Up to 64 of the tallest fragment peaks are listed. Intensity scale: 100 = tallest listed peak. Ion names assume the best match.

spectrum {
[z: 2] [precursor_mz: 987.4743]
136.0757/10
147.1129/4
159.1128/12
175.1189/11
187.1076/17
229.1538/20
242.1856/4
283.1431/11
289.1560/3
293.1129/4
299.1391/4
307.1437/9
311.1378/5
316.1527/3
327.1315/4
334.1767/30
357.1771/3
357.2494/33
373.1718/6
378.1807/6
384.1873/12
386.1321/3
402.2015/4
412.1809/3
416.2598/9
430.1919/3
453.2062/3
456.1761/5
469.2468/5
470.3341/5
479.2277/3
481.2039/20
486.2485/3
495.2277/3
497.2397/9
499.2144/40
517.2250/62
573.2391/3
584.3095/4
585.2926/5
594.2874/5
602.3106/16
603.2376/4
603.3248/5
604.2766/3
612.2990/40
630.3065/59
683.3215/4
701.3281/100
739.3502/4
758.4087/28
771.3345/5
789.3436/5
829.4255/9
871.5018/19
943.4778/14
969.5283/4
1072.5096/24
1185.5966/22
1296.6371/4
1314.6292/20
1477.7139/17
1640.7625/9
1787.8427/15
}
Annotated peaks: 136.0757 imm Y | 147.1129 y1 | 159.1128 a2 | 187.1076 b2 | 283.1431 internal FY-CO | 293.1129 internal YE | 299.1391 internal YY-CO | 307.1437 y2 | 311.1378 internal FY | 327.1315 internal YY | 334.1767 b3 | 357.1771 internal IEN | 378.1807 y3 | 456.1761 internal YYE | 469.2468 a4 | 479.2277 b4-H2O | 497.2397 b4 | 604.2766 y5 | 683.3215 y6-H2O | 701.3281 y6 | 739.3502 y12^2+ | 771.3345 b6-H2O | 789.3436 b6 | 829.4255 y7 | 1072.5096 y9 | 1185.5966 y10 | 1296.6371 y11-H2O | 1314.6292 y11 | 1640.7625 y13 | 1787.8427 y14
Peptide: SVFYYEIENKPPEAC(+57.02)K - strong, 90%
Mods: carbamidomethylation on C15 | Formula: C90H132N20O28S | Mass error: +5.1 ppm | Matched intensity: 44% | Bond coverage: 12 of 15 | Organism: Nematostella vectensis | Neutral mass: 1972.934 Da | Order not shown by the fragments: S1-V2, E8-N9, P12-E13

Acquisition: Material from Nematostella vectensis was analysed. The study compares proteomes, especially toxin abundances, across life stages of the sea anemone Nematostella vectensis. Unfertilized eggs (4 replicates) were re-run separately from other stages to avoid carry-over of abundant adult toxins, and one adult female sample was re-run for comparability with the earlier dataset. The enzyme used for digestion was trypsin. The mass spectrometer used for acquisition was Q Exactive. The peak lists were processed by MaxQuant, which moves fragments of known charge to their 1+ m/z.